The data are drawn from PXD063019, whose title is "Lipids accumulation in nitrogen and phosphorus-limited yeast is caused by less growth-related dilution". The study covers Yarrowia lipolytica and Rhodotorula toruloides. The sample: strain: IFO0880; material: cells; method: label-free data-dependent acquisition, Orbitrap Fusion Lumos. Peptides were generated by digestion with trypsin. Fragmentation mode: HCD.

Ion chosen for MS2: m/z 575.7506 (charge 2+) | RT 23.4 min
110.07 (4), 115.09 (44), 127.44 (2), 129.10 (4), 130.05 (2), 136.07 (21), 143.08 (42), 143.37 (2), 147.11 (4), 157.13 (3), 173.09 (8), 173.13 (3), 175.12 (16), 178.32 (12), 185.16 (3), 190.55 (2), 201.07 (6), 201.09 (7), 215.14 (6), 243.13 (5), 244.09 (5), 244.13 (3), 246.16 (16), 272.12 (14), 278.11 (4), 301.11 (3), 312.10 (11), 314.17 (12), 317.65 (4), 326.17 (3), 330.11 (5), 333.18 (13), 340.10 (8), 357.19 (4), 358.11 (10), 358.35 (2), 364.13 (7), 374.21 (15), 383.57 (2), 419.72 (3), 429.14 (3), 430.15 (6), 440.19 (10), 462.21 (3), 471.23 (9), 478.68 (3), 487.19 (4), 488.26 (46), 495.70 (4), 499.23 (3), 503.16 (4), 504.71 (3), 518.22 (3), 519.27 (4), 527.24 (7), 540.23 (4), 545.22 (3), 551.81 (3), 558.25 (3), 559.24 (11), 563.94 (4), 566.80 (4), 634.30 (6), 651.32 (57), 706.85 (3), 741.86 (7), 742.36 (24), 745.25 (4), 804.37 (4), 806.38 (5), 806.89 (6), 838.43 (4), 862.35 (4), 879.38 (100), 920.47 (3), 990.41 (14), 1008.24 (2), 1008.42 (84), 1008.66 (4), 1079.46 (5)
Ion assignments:
175.12	y1
246.16	y2
374.21	y3
488.26	y4
651.32	y5
326.17	y5^2
879.38	y6
440.19	y6^2
1008.42	y7
504.71	y7^2
1079.46	y8
540.23	y8^2
143.08	b2
272.12	b3
357.19	y3-NH3
471.23	y4-NH3
634.30	y5-NH3
317.65	y5-NH3^2
862.35	y6-NH3
990.41	y7-H2O
495.70	y7-H2O^2
115.09	a2
244.13	a3
173.09	int AE-CO
201.09	int AE
278.11	int YN
330.11	int EC(nem)-CO
340.10	int EC(nem)-H2O
358.11	int EC(nem)
429.14	int AEC(nem)
136.07	Y immonium
Match: AAEC(nem)YNQAR
Certainty: 0.99
Molecular formula: C47H71N15O17S; Precursor error: -0.6 ppm; Explained intensity: 70%; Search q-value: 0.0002; Observed mass: 1149.487 Da; Residues the ladder does not order: none